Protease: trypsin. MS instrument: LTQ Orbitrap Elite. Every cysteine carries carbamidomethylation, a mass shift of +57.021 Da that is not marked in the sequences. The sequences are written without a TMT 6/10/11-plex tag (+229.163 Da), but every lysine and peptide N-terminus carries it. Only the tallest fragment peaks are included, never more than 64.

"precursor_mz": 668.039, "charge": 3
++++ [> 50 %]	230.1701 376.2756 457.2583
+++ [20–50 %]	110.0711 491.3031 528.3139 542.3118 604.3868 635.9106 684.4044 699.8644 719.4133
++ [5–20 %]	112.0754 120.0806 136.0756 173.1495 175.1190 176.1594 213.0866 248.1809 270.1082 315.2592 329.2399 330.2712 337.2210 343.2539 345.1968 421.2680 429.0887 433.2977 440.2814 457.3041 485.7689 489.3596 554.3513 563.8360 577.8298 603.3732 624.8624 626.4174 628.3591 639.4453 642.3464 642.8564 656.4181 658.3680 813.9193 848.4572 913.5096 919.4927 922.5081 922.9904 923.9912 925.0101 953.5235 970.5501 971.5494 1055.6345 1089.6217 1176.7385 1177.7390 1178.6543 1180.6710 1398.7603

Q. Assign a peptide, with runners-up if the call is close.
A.
#1 ARPFPDGLAEDIDK (0.99)

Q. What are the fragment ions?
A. 376.2756 y1+ | 491.3031 y2+ | 604.3868 y3+ | 719.4133 y4+ | 848.4572 y5+ | 919.4927 y6+ | 457.3041 b2+ | 913.5096 b6+ | 457.2583 b6++ | 485.7689 b7++ | 542.3118 b8++ | 577.8298 b9++ | 642.3464 b10++ | 699.8644 b11++ | 813.9193 b13++ | 440.2814 b2-NH3+ | 684.4044 b4-NH3+ | 213.0866 internal-PD | 270.1082 internal-PDG | 120.0806 imm. F | 230.1701 intact tag

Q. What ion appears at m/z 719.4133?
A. That peak, m/z 719.4133, is y4+: the last 4 residues (DIDK), charge 1+.